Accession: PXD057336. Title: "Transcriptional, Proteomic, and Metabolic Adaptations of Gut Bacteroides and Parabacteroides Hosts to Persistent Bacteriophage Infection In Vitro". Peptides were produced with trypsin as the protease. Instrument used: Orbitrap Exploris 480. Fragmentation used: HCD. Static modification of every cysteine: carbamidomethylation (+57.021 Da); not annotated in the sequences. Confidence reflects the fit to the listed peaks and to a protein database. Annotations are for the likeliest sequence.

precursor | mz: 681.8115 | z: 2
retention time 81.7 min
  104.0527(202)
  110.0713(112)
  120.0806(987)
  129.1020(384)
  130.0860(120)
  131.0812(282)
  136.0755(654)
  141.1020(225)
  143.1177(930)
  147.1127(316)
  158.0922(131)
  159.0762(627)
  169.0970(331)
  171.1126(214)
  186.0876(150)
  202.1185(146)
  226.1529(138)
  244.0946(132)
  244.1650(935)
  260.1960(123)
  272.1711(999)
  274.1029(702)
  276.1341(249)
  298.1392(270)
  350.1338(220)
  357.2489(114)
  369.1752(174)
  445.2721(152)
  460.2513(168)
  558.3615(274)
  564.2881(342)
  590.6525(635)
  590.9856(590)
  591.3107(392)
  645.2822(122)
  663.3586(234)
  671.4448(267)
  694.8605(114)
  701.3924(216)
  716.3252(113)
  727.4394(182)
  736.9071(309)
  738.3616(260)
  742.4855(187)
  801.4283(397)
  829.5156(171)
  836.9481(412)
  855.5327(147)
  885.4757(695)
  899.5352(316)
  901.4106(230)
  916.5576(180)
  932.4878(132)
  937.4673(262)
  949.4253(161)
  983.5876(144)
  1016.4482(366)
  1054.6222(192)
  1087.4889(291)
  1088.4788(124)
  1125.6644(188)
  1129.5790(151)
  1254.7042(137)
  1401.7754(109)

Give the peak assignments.
120.08 is imm. F, 136.08 is imm. Y, 129.10 is y1-H2O, 1016.45 is y9, 147.11 is y1, 1087.49 is y10, 738.36 is y7, 276.13 is b3, 104.05 is imm. M, 460.25 is y5, 130.09 is y1-NH3

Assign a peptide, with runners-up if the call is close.
#1 AGFADYFMGAGQK (prob. 99%)
Another precursor seems to contribute: TGDPAEAFEAAQKLQELPK/3 at m/z 681.69, with 159.08 is b2, 244.17 is y2, 274.10 is b3, 357.25 is y3, 727.44 is y6, 855.53 is y7, 983.59 is y8, 1054.62 is y9, 1125.66 is y10, 1254.70 is y11, 1401.78 is y12